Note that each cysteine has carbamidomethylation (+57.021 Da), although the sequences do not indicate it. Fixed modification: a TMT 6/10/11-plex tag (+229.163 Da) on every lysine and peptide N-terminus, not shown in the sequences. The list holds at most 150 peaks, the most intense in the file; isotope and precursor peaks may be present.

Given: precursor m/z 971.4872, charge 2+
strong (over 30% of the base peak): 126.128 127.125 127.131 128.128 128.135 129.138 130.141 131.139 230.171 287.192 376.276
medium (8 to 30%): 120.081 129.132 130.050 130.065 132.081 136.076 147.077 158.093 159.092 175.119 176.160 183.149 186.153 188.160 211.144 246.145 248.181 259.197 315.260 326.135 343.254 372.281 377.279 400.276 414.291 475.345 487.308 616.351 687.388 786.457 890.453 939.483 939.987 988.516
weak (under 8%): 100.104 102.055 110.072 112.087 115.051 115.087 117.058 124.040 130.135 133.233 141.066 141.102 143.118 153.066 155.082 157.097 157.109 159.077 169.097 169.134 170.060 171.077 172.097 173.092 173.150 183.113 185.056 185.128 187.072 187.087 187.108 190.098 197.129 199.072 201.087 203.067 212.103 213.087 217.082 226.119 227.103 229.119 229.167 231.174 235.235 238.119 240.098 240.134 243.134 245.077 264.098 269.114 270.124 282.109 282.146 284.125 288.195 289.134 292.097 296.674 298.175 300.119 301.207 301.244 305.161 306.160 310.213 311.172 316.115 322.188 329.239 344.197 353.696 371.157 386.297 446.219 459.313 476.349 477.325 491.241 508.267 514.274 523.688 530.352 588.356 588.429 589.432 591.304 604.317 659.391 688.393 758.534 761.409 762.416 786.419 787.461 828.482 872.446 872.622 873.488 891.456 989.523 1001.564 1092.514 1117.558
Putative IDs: {"GISEAVSDEAVM(+15.99)WFR": "very strong, 99%"}
Elemental formula: C83[13C]4H133N20[15N]O27S; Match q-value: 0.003; Source protein: Light harvesting protein (Lhcf59, R1BTM8); Residues: 53-67; Peptide ends: one end was not made by the enzyme
Assigned peaks: 175.119 (y(1) +R), 322.188 (y(2) +F), 508.267 (y(3) +W), 287.192 (b(1) +G), 400.276 (b(2) +I), 487.308 (b(3) +S), 616.351 (b(4) +E), 687.388 (b(5) +A), 786.457 (b(6) +V), 873.488 (b(7) +S), 988.516 (b(8) +D), 1117.558 (b(9) +E), 157.109 (y(1)-H2O), 158.093 (y(1)-NH3), 305.161 (y(2)-NH3), 491.241 (y(3)-NH3), 591.304 (y(4)-CH4SO), 761.409 (y(6)-CH4SO), 890.453 (y(7)-CH4SO), 1092.514 (y(9)-CH4SO), 259.197 (a(1)), 372.281 (a(2)), 459.313 (a(3)), 588.356 (a(4)), 659.391 (a(5)), 939.483 (prec-CH4SO²⁺), 316.115 (internal DEA), 102.055 (imm(E)), 112.087 (imm(R-NH3)), 120.081 (imm(F)), 159.092 (imm(W)), 230.171 (cleaved tag), 126.128 (tag reporter), 127.125 (tag reporter), 127.131 (tag reporter), 128.128 (tag reporter), 128.135 (tag reporter), 129.132 (tag reporter), 129.138 (tag reporter), 130.135 (tag reporter), 130.141 (tag reporter), 131.139 (tag reporter), 231.174 (cleaved tag iso1), 288.195 (b(1) iso1), 688.393 (b(5) iso1), 762.416 (y(6)-CH4SO iso1), 787.461 (b(6) iso1), 891.456 (y(7)-CH4SO iso1), 939.987 (prec-CH4SO²⁺ iso1), 989.523 (b(8) iso1)

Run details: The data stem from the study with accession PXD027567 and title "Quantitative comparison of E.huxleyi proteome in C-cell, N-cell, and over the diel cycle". Source species: Emiliania huxleyi. Enzyme: trypsin. Note that the data were acquired on Q Exactive HF with HCD fragmentation.